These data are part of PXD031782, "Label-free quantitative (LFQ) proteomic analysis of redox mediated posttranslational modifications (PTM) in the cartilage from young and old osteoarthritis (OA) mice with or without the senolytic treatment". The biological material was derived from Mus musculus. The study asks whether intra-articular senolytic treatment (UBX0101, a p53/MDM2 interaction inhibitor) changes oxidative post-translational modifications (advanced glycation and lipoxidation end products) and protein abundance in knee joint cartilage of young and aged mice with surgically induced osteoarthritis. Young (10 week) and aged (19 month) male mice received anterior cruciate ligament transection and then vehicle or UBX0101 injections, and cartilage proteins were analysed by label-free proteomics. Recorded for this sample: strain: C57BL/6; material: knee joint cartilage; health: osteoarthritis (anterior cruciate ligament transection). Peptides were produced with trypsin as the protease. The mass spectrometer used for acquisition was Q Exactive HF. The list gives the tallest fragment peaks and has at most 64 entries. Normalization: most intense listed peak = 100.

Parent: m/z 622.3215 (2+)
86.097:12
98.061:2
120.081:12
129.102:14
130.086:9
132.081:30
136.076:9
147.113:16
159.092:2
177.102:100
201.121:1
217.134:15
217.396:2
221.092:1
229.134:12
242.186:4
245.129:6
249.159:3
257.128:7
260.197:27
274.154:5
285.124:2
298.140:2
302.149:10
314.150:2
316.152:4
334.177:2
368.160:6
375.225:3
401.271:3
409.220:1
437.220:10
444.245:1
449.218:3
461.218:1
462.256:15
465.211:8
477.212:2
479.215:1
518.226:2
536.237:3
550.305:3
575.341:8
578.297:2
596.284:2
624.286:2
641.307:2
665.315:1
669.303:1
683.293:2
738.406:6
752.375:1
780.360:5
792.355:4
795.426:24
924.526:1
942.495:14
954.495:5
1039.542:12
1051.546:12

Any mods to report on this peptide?
Yes, namely carbamidomethylation on the N-terminus.

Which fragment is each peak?
ion	m/z
Imm-L/I	86.097
Imm-F	120.081
y1-H2O	129.102
y1-NH3	130.086
Imm-Y	136.076
y1	147.113
a1	177.102
internal IS	201.121
internal PF-CO	217.134
internal GY	221.092
y2-H2O	242.186
internal PF	245.129
y2	260.197
a2	274.154
internal ISD-H2O	298.140
b2	302.149
internal ISD	316.152
internal GYI	334.177
internal FGY	368.160
y3	375.225
y4-H2O	444.245
b3	449.218
y4	462.256
internal PFGY	465.211
internal YISD	479.215
y5	575.341
internal PFGYI	578.297
a5	641.307
b5	669.303
y6	738.406
y7	795.426
y8	942.495
y9	1039.542

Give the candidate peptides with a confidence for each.
[Carbamidomethyl]-FPFGYISDLK, very likely